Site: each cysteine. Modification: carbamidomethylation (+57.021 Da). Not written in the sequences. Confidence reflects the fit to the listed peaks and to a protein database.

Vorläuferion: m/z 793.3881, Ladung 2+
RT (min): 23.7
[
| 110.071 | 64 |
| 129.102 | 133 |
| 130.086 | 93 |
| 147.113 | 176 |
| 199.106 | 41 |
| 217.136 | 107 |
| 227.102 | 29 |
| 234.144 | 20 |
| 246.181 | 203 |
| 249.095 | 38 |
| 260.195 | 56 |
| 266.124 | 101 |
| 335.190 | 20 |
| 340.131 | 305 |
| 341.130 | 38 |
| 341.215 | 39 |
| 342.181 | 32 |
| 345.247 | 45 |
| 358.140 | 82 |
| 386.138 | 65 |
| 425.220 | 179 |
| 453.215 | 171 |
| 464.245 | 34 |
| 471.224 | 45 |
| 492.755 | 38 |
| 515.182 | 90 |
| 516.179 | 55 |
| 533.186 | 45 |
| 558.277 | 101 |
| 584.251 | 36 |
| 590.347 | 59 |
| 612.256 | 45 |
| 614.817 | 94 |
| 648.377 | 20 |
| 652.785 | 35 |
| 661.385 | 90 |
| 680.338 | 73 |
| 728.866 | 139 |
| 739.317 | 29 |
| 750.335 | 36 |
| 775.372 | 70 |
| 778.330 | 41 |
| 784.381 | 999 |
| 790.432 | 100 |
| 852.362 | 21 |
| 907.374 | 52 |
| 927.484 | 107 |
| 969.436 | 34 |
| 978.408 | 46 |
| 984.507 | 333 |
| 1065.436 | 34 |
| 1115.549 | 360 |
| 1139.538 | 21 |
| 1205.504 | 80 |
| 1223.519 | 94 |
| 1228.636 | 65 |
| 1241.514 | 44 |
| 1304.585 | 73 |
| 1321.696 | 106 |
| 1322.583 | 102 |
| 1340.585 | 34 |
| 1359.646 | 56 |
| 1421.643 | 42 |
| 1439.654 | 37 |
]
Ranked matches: {"EPMIMGHEASGTVVK": "very strong, 99%"}
PTMs: none
Formula: C67H112N18O22S2
Calculated monoisotopic mass: 1584.7640 Da
Precursor mass error: -1.5 ppm
Share of listed intensity explained: 76%
Bond coverage: 12 of 14
Protein match: Sorbitol dehydrogenase (NEZAVI_LOCUS14826, A0A9P0MX59)
Residues: 60-74
Stretches of unproven order: S10-T12
Peak labels: imm. H (110.071), y1-H2O (129.102), y1-NH3 (130.086), y1 (147.113), a2 (199.106), b2 (227.102), y2 (246.181), b3-H2O (340.131), internal-PMI (342.181), y3 (345.247), b3 (358.140), b4-H2O (453.215), y9++ (464.245), b4 (471.224), y10++ (492.755), y11++ (558.277), b5-H2O (584.251), y6 (590.347), b12-H2O++ (612.256), y12++ (614.817), y7 (661.385), y13++ (680.338), y14++ (728.866), b7-H2O (778.330), p-H2O++ (784.381), y8 (790.432), b8-H2O (907.374), y9 (927.484), b9-H2O (978.408), y10 (984.507), b10-H2O (1065.436), y11 (1115.549), b12-H2O (1223.519), y12 (1228.636), b12 (1241.514), b13-H2O (1322.583), b13 (1340.585), b14-H2O (1421.643), b14 (1439.654)

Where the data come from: The biological material was derived from Nezara viridula. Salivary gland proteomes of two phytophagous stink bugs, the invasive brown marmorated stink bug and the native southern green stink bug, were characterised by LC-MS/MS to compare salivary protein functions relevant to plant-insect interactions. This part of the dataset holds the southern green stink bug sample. Digested with trypsin. Acquisition instrument: Q Exactive Plus.